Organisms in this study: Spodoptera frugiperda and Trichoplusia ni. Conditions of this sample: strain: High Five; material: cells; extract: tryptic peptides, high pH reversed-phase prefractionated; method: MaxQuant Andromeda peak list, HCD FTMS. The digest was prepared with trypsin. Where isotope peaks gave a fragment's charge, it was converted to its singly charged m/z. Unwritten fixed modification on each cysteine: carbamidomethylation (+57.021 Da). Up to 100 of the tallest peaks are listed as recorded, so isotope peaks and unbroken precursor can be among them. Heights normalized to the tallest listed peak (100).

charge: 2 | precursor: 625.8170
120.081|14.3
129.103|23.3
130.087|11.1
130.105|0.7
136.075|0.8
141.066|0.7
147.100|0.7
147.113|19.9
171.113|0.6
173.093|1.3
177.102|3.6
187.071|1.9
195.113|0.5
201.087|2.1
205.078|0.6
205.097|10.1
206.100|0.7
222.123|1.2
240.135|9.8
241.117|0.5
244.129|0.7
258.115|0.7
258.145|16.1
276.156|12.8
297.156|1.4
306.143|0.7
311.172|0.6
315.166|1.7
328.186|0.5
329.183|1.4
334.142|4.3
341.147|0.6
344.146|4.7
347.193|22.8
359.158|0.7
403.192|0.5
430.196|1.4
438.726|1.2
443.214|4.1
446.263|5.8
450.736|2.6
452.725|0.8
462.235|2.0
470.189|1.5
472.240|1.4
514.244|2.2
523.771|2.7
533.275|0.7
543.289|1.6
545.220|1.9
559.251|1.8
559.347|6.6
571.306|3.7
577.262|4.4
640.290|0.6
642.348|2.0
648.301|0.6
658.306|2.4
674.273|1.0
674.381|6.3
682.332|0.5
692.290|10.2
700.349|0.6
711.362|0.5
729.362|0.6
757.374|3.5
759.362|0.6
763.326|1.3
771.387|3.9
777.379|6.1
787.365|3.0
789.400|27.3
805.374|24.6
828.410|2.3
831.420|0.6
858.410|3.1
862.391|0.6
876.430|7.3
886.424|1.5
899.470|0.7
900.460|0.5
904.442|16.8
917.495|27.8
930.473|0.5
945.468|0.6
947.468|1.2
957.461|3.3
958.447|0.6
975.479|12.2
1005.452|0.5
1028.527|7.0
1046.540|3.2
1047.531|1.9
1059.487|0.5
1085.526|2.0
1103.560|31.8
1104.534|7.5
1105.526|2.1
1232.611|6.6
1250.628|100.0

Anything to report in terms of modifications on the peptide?
No modification to report.

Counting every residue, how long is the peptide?
Residue count: 11.

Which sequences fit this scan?
FGEKDDLVAEK 0.99

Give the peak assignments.
imm(F): 120.081
y1-18: 129.103
y1-17: 130.087
y1-18 M+1: 130.105
y1: 147.113
int VA: 171.113
int AE-28: 173.093
a2: 177.102
int GE: 187.071
int AE: 201.087
b2: 205.097
b2 M+1: 206.100
int KD: 244.129
y2-18: 258.145
y2: 276.156
int GEK-18: 297.156
a3: 306.143
int GEK: 315.166
int DLV: 328.186
y3-18: 329.183
b3: 334.142
int DDL: 344.146
y3: 347.193
int KDD: 359.158
b7^2: 403.192
int GEKD: 430.196
int DDLV: 443.214
y4: 446.263
y8-17^2: 450.736
b8^2: 452.725
b4: 462.235
int KDDL: 472.240
y9^2: 523.771
b5-18: 559.251
y5: 559.347
b5: 577.262
b6-18: 674.273
b6: 692.290
y7-18: 771.387
a7: 777.379
b7-18: 787.365
y7: 789.400
b7: 805.374
b8-18: 886.424
b8: 904.442
y8: 917.495
b9-18: 957.461
b9-17: 958.447
b9: 975.479
y9-18: 1028.527
y9: 1046.540
y10: 1103.560
p: 1250.628

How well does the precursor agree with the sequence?
Referenced to the computed m/z of 625.8168, the error is +0.3 ppm.